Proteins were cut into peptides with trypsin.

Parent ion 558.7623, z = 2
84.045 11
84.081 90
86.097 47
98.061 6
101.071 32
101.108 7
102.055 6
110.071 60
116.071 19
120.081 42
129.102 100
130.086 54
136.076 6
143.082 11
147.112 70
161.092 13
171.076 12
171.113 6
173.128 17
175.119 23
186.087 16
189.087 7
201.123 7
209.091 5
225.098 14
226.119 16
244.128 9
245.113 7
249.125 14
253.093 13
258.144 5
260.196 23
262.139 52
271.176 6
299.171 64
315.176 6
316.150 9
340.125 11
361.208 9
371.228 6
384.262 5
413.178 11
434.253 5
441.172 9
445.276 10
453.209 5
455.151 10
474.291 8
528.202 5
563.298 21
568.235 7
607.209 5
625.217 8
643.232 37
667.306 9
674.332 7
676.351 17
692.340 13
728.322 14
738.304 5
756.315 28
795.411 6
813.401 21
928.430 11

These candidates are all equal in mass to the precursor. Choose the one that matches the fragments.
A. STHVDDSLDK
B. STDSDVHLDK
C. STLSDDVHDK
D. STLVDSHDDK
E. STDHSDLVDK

E: STDHSDLVDK. The b and y ion matches total 4 for A, 5 for B, 5 for C, 4 for D and 12 for E.

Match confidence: confident
Marked peaks:
84.08 → immonium K-NH3
86.10 → immonium L/I
101.11 → immonium K
110.07 → immonium H
129.10 → y1-H2O
130.09 → y1-NH3
147.11 → y1
161.09 → a2
171.08 → b2-H2O
189.09 → b2
225.10 → internal HS
244.13 → y2-H2O
245.11 → y2-NH3
253.09 → internal DH
262.14 → y2
316.15 → internal SDL
340.13 → internal DHS
361.21 → y3
413.18 → a4
441.17 → b4
453.21 → internal HSDL
455.15 → internal DHSD
474.29 → y4
528.20 → b5
625.22 → b6-H2O
643.23 → b6
676.35 → y6
728.32 → a7
738.30 → b7-H2O
756.32 → b7
813.40 → y7
928.43 → y8